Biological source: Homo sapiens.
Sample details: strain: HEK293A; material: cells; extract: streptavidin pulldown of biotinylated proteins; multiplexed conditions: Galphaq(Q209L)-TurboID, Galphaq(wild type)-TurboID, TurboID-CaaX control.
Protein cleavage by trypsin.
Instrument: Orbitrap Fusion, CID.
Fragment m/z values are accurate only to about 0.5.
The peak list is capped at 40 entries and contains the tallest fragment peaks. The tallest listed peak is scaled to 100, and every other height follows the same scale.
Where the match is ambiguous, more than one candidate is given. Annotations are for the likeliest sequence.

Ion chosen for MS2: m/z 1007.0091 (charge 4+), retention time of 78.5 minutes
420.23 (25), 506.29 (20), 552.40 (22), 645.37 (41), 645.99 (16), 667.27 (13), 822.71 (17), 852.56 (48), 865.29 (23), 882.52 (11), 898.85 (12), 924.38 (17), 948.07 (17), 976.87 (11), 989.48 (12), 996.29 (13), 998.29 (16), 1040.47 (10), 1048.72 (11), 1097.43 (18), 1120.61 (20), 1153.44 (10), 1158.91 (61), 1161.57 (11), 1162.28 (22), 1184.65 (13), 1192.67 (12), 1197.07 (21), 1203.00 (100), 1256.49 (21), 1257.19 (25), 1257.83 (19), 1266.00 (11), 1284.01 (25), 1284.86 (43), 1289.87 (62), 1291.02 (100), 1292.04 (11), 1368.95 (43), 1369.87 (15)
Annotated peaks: 552.40 y2 +TK(+304.21); 667.27 y3 +D; 882.52 y5 +SQ; 1040.47 y7 +GT; 1184.65 y9 +SG; 1161.57 y16^2; 1368.95 y20^2; 1203.00 y29^3; 420.23 b1 +(+304.21)-D; 1289.87 b10; 852.56 b14^2; 822.71 b18^3; 898.85 b20^3 +QT; 948.07 b21^3 +F; 976.87 b22^3 +S; 1048.72 b25^3 +GGT; 1120.61 b27^3 +SQ; 1158.91 b28^3 +D; 645.37 b10^2 or b3-H2O; 865.29 b19^3 or y5-NH3; 1097.43 y15^2 or y8
Candidate peptides:
* (+304.21)-DSRPSQAAGDNQGDEAK(+304.21)EQTFSGGTSQDTK(+304.21), probability 90%
Mods: a TMTpro tag on the N-terminus, a TMTpro tag on K17 and a TMTpro tag on K30
Precursor mass error: +6.1 ppm
Intensity explained: 58%
Bonds covered: 11 of 29
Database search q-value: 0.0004
Organism: Homo sapiens